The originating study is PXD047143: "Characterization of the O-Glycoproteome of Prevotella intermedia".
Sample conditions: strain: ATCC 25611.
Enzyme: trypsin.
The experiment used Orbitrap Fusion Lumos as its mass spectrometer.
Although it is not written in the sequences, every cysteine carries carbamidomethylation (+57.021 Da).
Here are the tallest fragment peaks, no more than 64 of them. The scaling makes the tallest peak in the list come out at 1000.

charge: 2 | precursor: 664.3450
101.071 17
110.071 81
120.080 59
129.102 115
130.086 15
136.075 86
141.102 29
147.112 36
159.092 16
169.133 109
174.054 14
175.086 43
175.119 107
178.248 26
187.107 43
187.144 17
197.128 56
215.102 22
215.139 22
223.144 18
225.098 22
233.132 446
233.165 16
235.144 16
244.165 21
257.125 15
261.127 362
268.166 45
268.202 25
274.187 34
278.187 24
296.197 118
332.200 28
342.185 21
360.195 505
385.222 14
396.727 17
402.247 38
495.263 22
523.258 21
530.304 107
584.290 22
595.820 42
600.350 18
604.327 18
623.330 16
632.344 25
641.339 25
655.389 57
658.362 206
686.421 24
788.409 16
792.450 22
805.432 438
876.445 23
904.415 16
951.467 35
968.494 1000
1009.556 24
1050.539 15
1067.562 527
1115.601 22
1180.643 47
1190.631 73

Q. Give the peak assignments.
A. 968.494 is y7 | 1067.562 is y8 | 360.195 is b3 | 233.132 is a2 | 805.432 is y6 | 261.127 is b2 | 658.362 is y5 | 296.197 is b3-64 | 175.119 is y1 | 530.304 is y4 | 136.075 is imm. Y | 120.080 is imm. F | 197.128 is b2-64 | 1180.643 is y9 | 402.247 is y3 | 951.467 is y7-17 | 274.187 is y2 | 332.200 is a3 | 632.344 is parent-64^2 | 641.339 is y5-17 | 495.263 is a4 | 523.258 is b4 | 342.185 is b3-18 | 101.071 is imm. Q | 788.409 is y6-17 | 257.125 is int(QQ) | 1050.539 is y8-17 | 385.222 is y3-17

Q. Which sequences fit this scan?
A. M(ox)LVYFQQQVR
Estimated probability: 0.99

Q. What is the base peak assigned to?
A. At m/z 968.494 the ion is y7, which denotes the last 7 residues (YFQQQVR), charge 1+.

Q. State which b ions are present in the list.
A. b2, b3 and b4.

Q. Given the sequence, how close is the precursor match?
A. The computed m/z is 664.3450; the error is therefore 0.0 ppm.

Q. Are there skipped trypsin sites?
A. No site was missed.